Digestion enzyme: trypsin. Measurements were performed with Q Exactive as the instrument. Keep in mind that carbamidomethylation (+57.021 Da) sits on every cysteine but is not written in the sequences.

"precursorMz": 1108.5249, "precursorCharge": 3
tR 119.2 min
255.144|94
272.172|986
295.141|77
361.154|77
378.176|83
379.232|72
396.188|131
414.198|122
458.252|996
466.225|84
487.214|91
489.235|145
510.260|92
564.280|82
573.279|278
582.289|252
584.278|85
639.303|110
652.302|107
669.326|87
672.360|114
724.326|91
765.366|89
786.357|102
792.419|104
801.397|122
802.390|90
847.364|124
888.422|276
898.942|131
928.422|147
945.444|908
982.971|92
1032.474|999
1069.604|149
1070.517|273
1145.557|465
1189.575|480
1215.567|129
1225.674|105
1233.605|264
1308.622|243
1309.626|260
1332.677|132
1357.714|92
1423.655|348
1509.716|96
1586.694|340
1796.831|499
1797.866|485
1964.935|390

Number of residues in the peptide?
Number of residues: 31.

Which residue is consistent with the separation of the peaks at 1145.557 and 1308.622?
The spacing of 163.065 matches tyrosine (Y), whose residue mass is 163.063.

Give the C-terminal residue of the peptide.
Arginine [R].

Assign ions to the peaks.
{"272.17": "y2 +PR", "458.25": "y3 +W", "573.28": "y4 +D", "672.36": "y5 +V", "801.40": "y6 +E", "888.42": "y7 +S", "945.44": "y8 +G", "1032.47": "y9 +S", "1145.56": "y10 +L", "1308.62": "y11 +Y", "1423.66": "y12 +D", "1586.69": "y13 +Y", "1796.83": "y15 +PL", "898.94": "y15 2+", "1964.94": "y17 +PA", "982.97": "y17 2+", "1189.58": "y22 2+", "487.21": "b5", "847.36": "b8 +SLC", "255.14": "y2-NH3", "564.28": "y10-H2O 2+", "669.33": "b7-H2O", "928.42": "b9-H2O", "1509.72": "b16-H2O", "361.15": "SLC internal", "379.23": "PAPL internal", "414.20": "PGGTT internal", "489.24": "PLYD internal", "652.30": "PLYDY internal", "1309.63": "y11 isotope"}

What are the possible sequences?
VNDSASLCVPGGTTPAPLYDYLSGSEVDWPR
ID confidence: 99%

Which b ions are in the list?
b5 and b8.